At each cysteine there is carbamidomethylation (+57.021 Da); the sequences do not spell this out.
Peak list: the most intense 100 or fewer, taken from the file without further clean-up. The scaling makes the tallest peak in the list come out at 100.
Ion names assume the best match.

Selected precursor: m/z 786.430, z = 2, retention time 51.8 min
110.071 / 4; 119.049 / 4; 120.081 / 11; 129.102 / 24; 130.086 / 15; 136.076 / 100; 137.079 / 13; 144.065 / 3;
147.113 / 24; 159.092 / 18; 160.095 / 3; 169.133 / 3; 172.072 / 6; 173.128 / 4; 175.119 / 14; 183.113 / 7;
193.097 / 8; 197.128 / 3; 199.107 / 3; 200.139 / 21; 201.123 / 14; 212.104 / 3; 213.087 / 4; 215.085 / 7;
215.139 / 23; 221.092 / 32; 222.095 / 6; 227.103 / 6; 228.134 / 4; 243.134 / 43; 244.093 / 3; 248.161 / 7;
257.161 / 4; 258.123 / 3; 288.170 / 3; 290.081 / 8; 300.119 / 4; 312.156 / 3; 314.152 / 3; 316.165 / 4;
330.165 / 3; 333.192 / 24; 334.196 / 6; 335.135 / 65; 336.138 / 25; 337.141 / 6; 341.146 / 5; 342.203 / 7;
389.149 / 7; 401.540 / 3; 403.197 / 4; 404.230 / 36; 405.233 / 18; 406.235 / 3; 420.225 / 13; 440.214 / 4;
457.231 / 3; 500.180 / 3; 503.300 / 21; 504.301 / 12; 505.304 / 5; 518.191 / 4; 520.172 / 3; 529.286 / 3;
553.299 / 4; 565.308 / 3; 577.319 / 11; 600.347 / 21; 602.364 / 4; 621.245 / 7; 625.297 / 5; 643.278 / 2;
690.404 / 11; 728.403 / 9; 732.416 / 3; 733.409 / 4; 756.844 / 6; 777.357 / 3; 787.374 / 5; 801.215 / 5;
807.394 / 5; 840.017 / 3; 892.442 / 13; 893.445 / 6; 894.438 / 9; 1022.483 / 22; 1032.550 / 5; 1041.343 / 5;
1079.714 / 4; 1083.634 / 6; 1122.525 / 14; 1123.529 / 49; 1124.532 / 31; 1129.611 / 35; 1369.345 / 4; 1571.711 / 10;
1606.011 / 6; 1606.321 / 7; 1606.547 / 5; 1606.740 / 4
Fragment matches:
y1-H2O	129.102
y1-NH3	130.086
y1	147.113
a2	215.139
b2	243.134
y2	248.161
b3	342.203
y10++	565.308
y5	577.319
y6	690.404
y9	1032.550
y10	1129.611
Peptide call: LEVTPNEVIITDTK (99%)
Modifications: none; Monoisotopic mass: 1570.8454 Da; Cleavages seen: 8 of 13; Observed mass: 1570.845 Da
Likely interfering peptide: YGNITECEVVAWK, charge 2, m/z 784.88; its peaks: b2 221.092, y2 333.192, b3 335.135, y3 404.230, y4 503.300, y5 602.364

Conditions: This sample is of Schistosoma mansoni origin. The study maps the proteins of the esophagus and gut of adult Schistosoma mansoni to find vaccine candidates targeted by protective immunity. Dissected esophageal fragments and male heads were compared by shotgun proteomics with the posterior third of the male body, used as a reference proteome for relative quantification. The sample: material: esophageal fragment; time: adult, 45 days after mouse infection. Digested with trypsin.